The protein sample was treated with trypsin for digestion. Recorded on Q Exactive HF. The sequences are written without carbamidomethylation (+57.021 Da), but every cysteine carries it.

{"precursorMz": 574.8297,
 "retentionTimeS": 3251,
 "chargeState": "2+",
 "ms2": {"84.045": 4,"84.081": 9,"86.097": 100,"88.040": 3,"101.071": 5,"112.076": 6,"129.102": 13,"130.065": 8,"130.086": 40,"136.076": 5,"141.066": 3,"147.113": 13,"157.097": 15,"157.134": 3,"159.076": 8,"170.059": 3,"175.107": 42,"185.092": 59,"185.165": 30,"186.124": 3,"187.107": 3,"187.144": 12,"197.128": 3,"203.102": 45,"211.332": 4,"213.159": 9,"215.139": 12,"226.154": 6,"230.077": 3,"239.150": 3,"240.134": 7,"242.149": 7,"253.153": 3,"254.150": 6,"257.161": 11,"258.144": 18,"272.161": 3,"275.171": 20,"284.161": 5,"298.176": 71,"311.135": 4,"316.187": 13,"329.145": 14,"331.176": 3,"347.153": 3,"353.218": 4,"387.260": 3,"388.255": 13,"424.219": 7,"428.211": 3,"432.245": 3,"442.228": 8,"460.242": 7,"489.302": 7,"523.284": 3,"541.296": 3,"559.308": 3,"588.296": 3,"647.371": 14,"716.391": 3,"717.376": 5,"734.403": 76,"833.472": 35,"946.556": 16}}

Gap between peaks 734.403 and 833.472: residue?
The distance between the peaks is 99.069, which fits the residue mass of valine (V), 99.068.

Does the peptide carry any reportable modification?
Nope.

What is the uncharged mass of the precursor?
Take the m/z, subtract 1.00728, multiply what remains by 2, and you get 1147.645 Da.

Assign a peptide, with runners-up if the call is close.
#1 TTLVSASTLQK | firm, 99%

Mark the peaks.
84.05 -> Imm-Q-NH3; 84.08 -> Imm-K-NH3; 86.10 -> Imm-L/I; 101.07 -> Imm-Q; 129.10 -> y1-H2O; 130.09 -> y1-NH3; 141.07 -> internal SA-H2O; 147.11 -> y1; 159.08 -> internal SA; 175.11 -> a2; 185.09 -> b2-H2O; 185.17 -> internal LV-CO; 187.11 -> internal VS; 187.14 -> internal TL-CO; 197.13 -> internal TL-H2O; 203.10 -> b2; 213.16 -> internal LV; 215.14 -> internal TL; 242.15 -> internal LQ; 257.16 -> y2-H2O; 258.14 -> y2-NH3; 275.17 -> y2; 298.18 -> b3-H2O; 316.19 -> b3; 347.15 -> internal SAST; 388.26 -> y3; 489.30 -> y4; 559.31 -> y5-NH3; 647.37 -> y6; 716.39 -> y7-H2O; 717.38 -> y7-NH3; 734.40 -> y7; 833.47 -> y8; 946.56 -> y9

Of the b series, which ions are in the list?
b2 and b3.